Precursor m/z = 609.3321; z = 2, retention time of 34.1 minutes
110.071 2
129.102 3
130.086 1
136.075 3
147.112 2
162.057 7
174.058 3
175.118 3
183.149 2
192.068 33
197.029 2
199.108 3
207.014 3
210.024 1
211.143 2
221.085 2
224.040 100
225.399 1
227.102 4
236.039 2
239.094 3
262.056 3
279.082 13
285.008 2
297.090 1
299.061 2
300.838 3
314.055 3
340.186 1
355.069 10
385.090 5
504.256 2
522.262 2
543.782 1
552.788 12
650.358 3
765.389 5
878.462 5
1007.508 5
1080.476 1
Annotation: y1 = 175.118 | y4 = 522.262 | y5 = 650.358 | y6 = 765.389 | y7 = 878.462 | y8 = 1007.508 | y8++ = 504.256 | y9++ = 552.788 | b2 = 211.143 | b3 = 340.186 | y9-H2O++ = 543.782 | a2 = 183.149
ID: LPELDKEFAR
Confidence: 0.99
Modified residues: none
Formula: C55H88N14O17
Monoisotopic mass: 1216.6452 Da
Share of listed intensity explained: 17%
Bond coverage: 7 of 9
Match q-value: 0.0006
Precursor neutral mass: 1216.650 Da
Residues the ladder does not order: E7-A9

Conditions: Peptides were produced with trypsin as the protease. Spectra from Q Exactive HF.